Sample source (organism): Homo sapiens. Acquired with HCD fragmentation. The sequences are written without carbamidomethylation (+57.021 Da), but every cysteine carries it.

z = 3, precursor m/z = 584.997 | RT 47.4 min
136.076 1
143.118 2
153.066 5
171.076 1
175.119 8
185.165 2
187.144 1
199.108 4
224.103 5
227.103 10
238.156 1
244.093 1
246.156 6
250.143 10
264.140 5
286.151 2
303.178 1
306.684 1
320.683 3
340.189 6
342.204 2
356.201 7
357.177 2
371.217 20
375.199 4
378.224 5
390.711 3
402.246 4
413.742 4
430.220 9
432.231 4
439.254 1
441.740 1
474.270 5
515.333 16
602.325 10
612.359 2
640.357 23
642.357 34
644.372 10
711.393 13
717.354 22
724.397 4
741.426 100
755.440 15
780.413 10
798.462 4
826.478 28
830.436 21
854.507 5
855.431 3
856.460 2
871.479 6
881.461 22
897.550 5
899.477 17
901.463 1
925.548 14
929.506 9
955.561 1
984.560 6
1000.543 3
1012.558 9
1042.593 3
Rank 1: RWSPIASTLPELVQR
Certainty: very strong
Share of listed intensity explained: 59%
Cleavages seen: 12 of 14
Observed mass: 1751.969 Da
Order not shown by the fragments: R1-S3
Fragment assignments: y(1) 175.119, y(2) 303.178, y(3) 402.246, y(4) 515.333, y(5) 644.372, y(6) 741.426, y(6)++ 371.217, y(7) 854.507, y(8) 955.561, y(9) 1042.593, b(3) 430.220, b(4)++ 264.140, b(5) 640.357, b(5)++ 320.683, b(6) 711.393, b(6)++ 356.201, b(8) 899.477, b(9) 1012.558, y(2)-NH3 286.151, y(6)-NH3 724.397, b(7)-H2O 780.413, b(7)-H2O++ 390.711, b(8)-H2O 881.461, a(5) 612.359, a(8) 871.479, a(9) 984.560, internal PE-CO 199.108, internal PE 227.103, internal LPE 340.189, internal ELV 342.204, internal PELV 439.254